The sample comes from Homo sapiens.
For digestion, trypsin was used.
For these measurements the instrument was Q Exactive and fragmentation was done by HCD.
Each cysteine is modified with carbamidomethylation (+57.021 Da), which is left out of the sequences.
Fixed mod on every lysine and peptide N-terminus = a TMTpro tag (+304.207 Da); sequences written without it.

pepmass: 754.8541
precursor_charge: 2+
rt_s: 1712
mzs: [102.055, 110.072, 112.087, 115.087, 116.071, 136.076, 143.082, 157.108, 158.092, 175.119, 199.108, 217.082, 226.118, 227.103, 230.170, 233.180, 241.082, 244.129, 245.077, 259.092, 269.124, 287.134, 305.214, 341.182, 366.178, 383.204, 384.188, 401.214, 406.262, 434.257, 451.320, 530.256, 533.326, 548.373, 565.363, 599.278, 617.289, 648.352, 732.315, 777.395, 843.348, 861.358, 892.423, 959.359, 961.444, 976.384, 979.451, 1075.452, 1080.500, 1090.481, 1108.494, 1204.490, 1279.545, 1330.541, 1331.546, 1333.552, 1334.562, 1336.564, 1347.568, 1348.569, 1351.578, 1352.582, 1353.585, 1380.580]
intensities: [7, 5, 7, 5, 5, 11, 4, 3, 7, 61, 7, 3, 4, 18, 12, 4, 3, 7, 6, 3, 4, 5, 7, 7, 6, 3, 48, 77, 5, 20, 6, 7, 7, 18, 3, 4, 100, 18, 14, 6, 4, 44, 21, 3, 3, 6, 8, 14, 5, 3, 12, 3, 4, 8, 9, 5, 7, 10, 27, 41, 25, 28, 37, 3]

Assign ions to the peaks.
- 102.06: immonium E
- 112.09: immonium R-NH3
- 157.11: y1-H2O
- 158.09: y1-NH3
- 175.12: y1
- 199.11: EP-CO internal
- 217.08: SE internal
- 227.10: EP internal
- 245.08: DE internal
- 287.13: y2-NH3
- 305.21: intact tag
- 383.20: y3-H2O
- 384.19: y3-NH3
- 401.21: y3
- 406.26: a1
- 434.26: b1
- 530.26: y4
- 533.33: b2
- 599.28: y5-H2O
- 617.29: y5
- 648.35: b3
- 732.32: y6
- 777.40: b4
- 843.35: y7-H2O
- 861.36: y7
- 892.42: b5
- 959.36: y8-NH3
- 961.44: b6-H2O
- 976.38: y8
- 979.45: b6
- 1075.45: y9
- 1080.50: a7
- 1090.48: b7-H2O
- 1108.49: b7

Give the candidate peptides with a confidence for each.
EVDEDSEPER (confidence 0.99)

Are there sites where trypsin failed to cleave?
There are none.